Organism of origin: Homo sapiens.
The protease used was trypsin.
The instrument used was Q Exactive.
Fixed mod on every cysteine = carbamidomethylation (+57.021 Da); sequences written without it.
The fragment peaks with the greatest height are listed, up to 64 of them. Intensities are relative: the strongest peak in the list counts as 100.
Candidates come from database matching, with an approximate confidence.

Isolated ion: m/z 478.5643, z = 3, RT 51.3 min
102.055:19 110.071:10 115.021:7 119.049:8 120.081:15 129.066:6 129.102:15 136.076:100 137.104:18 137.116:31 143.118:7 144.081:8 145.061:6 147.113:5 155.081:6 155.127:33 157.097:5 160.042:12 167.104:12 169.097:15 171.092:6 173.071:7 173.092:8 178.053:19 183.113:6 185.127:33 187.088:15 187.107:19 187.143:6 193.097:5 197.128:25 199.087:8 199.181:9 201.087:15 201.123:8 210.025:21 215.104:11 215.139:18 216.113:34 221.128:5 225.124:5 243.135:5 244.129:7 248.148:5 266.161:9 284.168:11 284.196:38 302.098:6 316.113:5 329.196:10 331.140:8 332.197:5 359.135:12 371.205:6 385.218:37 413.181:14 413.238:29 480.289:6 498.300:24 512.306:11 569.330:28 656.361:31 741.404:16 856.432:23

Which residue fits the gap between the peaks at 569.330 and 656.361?
Here the gap is 87.031, a match for serine (S) with its residue mass of 87.032.

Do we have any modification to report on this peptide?
Yes. Modification(s): a heavy SILAC label on R13.

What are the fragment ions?
  185.127 y1 +R(+10.01)
  284.196 y2 +V
  413.238 y3 +E
  512.306 y4 +V
  569.330 y5 +G
  656.361 y6 +S
  243.135 b2 +EL
  225.124 b2-H2O
  102.055 a1
  215.139 a2
  244.129 internal SGV
  302.098 internal EDG
  316.113 internal AED
  136.076 Y immonium

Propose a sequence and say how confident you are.
ELAEDGYSGVEVR(+10.01)
Est. probability: 99%

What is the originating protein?
Small ribosomal subunit protein uS3 (RPS3, P23396), residues 28 to 40.

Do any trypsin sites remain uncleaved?
No, none.